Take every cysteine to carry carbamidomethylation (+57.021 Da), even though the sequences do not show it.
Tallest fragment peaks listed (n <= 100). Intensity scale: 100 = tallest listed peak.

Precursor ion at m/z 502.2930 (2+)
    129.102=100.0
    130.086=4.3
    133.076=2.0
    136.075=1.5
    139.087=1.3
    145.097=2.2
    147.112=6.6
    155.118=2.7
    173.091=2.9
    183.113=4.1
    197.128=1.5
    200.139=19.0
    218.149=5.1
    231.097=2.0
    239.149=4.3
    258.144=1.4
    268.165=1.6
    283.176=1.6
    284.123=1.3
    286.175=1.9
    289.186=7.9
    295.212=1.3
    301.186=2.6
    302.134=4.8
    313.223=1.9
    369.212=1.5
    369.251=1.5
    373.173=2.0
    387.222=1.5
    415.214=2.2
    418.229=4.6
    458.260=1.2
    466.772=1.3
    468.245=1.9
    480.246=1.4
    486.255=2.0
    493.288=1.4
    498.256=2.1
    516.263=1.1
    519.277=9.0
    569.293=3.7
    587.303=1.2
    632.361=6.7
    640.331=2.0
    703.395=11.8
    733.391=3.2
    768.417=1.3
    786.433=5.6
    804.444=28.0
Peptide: AKTALTEAAK, probability 0.99
PTMs: none; Formula: C43H78N12O15; Theoretical neutral mass: 1002.5710 Da; Cleavages seen: 9 of 9; Neutral mass: 1002.571 Da
Ions assigned: y(1)-H2O at 129.102 | y(1)-NH3 at 130.086 | internal-TA-CO at 145.097 | y(1) at 147.112 | internal-TA at 173.091 | b(2)-NH3 at 183.113 | b(2) at 200.139 | y(2) at 218.149 | internal-TE at 231.097 | internal-TAL-H2O at 268.165 | b(3)-H2O at 283.176 | internal-TEA-H2O at 284.123 | internal-TAL at 286.175 | y(3) at 289.186 | b(3) at 301.186 | internal-TEA at 302.134 | internal-TEAA at 373.173 | internal-TALT at 387.222 | y(4) at 418.229 | y(9)-NH3²⁺ at 458.260 | y(9)²⁺ at 466.772 | precursor-H2O²⁺ at 493.288 | y(5) at 519.277 | y(6) at 632.361 | y(7) at 703.395 | b(8)-H2O at 768.417 | b(8) at 786.433 | y(8) at 804.444

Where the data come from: The sample derives from Bacillus subtilis subsp. subtilis str. 168. Experimental condition: strain: 168 trp+; material: cells (intracellular proteins); extract: Lys-C digest; method: Q Exactive, HCD. Spectra were acquired by HCD fragmentation.